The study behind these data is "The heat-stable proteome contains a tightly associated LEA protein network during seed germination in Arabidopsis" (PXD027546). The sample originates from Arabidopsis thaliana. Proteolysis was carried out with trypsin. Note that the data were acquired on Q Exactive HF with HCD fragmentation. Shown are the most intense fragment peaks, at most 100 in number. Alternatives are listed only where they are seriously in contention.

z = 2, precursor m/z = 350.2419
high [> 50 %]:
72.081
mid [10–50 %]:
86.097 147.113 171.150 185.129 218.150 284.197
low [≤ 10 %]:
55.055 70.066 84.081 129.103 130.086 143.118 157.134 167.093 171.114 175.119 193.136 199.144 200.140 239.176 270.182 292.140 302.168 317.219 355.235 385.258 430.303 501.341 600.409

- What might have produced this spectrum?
  VVALVAK
Confidence: near certain, 99%
Other candidates: none

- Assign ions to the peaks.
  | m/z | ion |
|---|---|
| 72.081 | Imm-V |
| 84.081 | Imm-K-NH3 |
| 86.097 | Imm-L/I |
| 129.103 | y1-H2O |
| 130.086 | y1-NH3 |
| 143.118 | VA-CO internal |
| 147.113 | y1 |
| 157.134 | AL-CO internal |
| 171.114 | VA internal |
| 171.150 | a2 |
| 185.129 | AL internal |
| 199.144 | b2 |
| 200.140 | y2-H2O |
| 218.150 | y2 |
| 270.182 | b3 |
| 284.197 | VAL internal |
| 317.219 | y3 |
| 355.235 | ALVA internal |
| 430.303 | y4 |
| 501.341 | y5 |
| 600.409 | y6 |

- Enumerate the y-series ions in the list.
  y1, y2, y3, y4, y5 and y6.

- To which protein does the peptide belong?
  Bifunctional inhibitor/plant lipid transfer protein/seed storage helical domain-containing protein (At5g55410, A0A654GB76), residues 89 to 95.